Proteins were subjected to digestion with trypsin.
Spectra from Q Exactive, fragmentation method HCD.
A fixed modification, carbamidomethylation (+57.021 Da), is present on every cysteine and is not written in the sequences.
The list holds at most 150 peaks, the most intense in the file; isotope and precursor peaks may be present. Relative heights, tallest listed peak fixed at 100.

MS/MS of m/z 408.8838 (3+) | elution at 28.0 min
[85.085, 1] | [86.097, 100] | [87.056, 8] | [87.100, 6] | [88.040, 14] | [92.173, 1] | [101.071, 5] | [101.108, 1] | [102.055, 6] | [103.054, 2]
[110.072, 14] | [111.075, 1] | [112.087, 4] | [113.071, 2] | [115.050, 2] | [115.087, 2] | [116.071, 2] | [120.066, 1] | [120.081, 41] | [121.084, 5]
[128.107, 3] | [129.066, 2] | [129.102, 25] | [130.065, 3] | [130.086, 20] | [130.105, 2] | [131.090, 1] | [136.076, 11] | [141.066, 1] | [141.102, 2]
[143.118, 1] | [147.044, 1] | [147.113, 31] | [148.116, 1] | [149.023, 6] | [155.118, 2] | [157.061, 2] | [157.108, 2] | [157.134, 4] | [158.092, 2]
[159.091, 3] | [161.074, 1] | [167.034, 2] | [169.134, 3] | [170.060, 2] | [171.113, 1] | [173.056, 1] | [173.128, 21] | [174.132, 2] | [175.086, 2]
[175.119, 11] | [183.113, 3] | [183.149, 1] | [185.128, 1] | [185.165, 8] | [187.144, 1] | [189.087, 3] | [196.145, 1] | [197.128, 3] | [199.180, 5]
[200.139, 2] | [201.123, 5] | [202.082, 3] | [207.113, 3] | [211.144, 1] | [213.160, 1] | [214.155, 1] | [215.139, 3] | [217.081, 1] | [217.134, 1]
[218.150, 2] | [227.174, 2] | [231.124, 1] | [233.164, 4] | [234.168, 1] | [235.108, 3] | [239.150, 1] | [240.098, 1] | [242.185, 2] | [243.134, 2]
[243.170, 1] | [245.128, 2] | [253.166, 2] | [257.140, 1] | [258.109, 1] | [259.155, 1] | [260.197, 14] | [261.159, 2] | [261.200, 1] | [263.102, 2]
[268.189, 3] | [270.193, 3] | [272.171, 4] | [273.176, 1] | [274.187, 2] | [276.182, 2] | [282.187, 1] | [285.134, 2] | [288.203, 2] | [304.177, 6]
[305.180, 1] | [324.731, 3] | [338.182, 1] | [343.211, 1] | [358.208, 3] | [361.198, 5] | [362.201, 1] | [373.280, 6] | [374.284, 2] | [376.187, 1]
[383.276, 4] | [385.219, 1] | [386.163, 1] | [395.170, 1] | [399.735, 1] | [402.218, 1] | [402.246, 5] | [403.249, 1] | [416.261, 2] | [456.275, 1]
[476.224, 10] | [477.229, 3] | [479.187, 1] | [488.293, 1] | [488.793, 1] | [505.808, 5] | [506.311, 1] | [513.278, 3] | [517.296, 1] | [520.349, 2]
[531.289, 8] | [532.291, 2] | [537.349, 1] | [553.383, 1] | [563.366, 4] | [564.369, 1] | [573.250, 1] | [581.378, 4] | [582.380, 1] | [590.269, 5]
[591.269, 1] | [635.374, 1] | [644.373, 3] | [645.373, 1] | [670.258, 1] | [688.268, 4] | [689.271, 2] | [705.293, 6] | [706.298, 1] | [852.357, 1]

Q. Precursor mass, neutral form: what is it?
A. It comes to 1223.630 Da, via (m/z − 1.00728) × 3.

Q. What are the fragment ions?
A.
86.097 immonium L/I
87.056 immonium N
87.100 immonium L/I M+1
88.040 immonium D
101.108 immonium K
112.087 immonium R-NH3
120.081 immonium F
121.084 immonium F M+1
129.102 y1-H2O+
130.086 y1-NH3+
130.105 y1-H2O+ M+1
131.090 y1-NH3+ M+1
147.113 y1+
148.116 y1+ M+1
173.056 internal-GD
187.144 y3++
199.180 internal-IL-CO
227.174 internal-IL
233.164 internal-FI-CO
234.168 internal-FI-CO M+1
235.108 internal-DF-CO
242.185 y2-H2O+
243.170 y2-NH3+
260.197 y2+
261.159 internal-FI
261.200 y2+ M+1
263.102 internal-DF
276.182 a2+
304.177 b2+
305.180 b2+ M+1
361.198 b3+
362.201 b3+ M+1
373.280 y3+
374.284 y3+ M+1
376.187 internal-DFI
476.224 b4+
477.229 b4+ M+1
520.349 y4+
590.269 b5+
591.269 b5+ M+1
635.374 y5+
688.268 b6-NH3+
689.271 b6-NH3+ M+1
705.293 b6+
706.298 b6+ M+1
852.357 b7+

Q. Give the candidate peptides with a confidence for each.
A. RFGDNDFILK
Conf.: 99%
Other possibilities: none close
Apparently also in the isolation window: LRLPTLEQVR [z=3] - y1+ 175.119, b2+ 270.193, y2+ 274.187, b3+ 383.276, y3+ 402.246, y4+ 531.289, b5+ 581.378, y5+ 644.373